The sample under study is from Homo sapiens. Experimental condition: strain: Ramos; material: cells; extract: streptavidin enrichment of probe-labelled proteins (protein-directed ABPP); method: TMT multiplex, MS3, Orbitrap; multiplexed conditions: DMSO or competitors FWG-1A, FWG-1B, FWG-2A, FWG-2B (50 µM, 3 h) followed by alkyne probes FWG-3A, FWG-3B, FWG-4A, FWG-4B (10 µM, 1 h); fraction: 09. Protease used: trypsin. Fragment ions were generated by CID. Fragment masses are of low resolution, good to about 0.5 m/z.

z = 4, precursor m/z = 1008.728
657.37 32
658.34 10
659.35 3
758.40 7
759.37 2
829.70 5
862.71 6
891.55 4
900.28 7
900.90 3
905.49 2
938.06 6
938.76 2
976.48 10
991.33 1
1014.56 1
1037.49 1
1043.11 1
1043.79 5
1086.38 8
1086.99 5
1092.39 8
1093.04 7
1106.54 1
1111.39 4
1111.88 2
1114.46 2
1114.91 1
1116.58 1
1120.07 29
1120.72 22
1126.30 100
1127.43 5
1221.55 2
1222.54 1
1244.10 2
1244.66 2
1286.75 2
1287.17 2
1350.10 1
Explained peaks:
1126.30	b28 3+
657.37	y5
1120.07	b28-H2O 3+
976.48	b24 3+
1092.39	b27 3+
1086.38	b27-H2O 3+
758.40	y6
1093.04	b17 2+
759.37	y6 M+1
905.49	y7
First choice: (tmtpro)-M(ox)SFSSNLNHYGMTHVASVSDVLLDNSFTPPC(cam)QR
Estimated confidence: 50%
Runners-up: (tmtpro)-MSFSSNLNHYGM(ox)THVASVSDVLLDNSFTPPC(cam)QR - 35%
Protein match: Acetyl-CoA carboxylase 1 (ACACA, Q13085) | Taxon: Homo sapiens